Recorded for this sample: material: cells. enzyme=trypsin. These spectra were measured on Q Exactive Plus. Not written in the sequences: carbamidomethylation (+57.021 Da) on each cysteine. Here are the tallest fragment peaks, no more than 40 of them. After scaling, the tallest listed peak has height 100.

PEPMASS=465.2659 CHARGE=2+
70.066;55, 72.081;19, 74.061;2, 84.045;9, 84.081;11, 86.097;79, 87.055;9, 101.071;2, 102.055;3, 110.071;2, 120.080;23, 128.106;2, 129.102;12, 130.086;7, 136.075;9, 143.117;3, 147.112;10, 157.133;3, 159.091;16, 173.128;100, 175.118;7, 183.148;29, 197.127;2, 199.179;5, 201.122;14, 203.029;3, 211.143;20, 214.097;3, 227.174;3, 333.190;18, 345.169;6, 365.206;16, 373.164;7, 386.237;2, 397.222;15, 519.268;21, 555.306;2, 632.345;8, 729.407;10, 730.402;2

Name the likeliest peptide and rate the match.
SLPIWWK
Confidence: high

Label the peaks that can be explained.
70.066: imm P, 84.081: imm K-NH3, 86.097: imm L/I, 129.102: y1-H2O, 130.086: y1-NH3, 147.112: y1, 159.091: imm W, 173.128: a2, 183.148: internal LP-CO, 201.122: b2, 211.143: internal LP, 333.190: y2, 345.169: internal WW-CO, 365.206: y5++, 373.164: internal WW, 397.222: internal PIW, 519.268: y3, 632.345: y4, 729.407: y5